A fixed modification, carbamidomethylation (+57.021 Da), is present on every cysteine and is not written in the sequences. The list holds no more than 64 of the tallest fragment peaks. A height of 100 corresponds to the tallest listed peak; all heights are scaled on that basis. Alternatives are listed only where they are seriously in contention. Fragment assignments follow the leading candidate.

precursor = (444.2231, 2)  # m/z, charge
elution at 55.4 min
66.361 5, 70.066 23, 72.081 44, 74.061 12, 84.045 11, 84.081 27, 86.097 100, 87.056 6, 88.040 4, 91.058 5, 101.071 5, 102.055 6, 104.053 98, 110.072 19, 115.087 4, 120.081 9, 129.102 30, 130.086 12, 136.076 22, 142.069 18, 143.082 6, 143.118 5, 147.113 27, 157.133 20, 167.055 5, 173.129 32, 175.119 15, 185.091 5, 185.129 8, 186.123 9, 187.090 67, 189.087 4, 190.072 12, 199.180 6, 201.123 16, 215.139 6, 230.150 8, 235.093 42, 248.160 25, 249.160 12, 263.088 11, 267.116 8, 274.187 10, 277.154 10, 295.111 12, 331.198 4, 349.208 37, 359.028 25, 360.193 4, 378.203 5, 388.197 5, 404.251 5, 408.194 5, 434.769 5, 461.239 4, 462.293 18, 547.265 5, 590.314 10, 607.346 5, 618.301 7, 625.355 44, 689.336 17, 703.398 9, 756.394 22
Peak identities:
86.097 → imm. L/I
104.053 → imm. M
625.355 → y5
235.093 → a2
349.208 → y3
129.102 → y1-H2O
84.081 → imm. K-NH3
147.113 → y1
248.160 → y2
136.076 → imm. Y
756.394 → y6
462.293 → y4
130.086 → y1-NH3
74.061 → imm. T
295.111 → internal-MY
249.160 → internal-YL-CO
263.088 → b2
277.154 → internal-YL
267.116 → internal-MY-CO
230.150 → y2-H2O
215.139 → internal-LT
607.346 → y5-H2O
408.194 → internal-MYL
378.203 → internal-YLT
360.193 → internal-YLT-H2O
331.198 → y3-H2O
Sequence: MMYLTTK (0.99)
Calculated monoisotopic mass: 886.4292 Da | Error: +2.7 ppm | Protein match: MAGUK p55 subfamily member 2 (Mpp2, Q9WV34) | Species: Mus musculus | Order not fixed by the main ion series: none

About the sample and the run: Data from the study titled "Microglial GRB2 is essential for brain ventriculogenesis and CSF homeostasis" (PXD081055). Sample organism: Mus musculus. Whole brain lysed in RIPA, reduced, alkylated, chloroform/methanol precipitated, LysC/trypsin digested, C18 desalted; nanoLC (nanoACQUITY C18, 180 min gradient) on Q Exactive Plus, data-dependent top-20 HCD, label-free quantification. Sample conditions: material: whole brain; genotype: wild type (Grb2 fl/fl control). Protease used: trypsin. Instrument: Q Exactive Plus; fragmentation: HCD.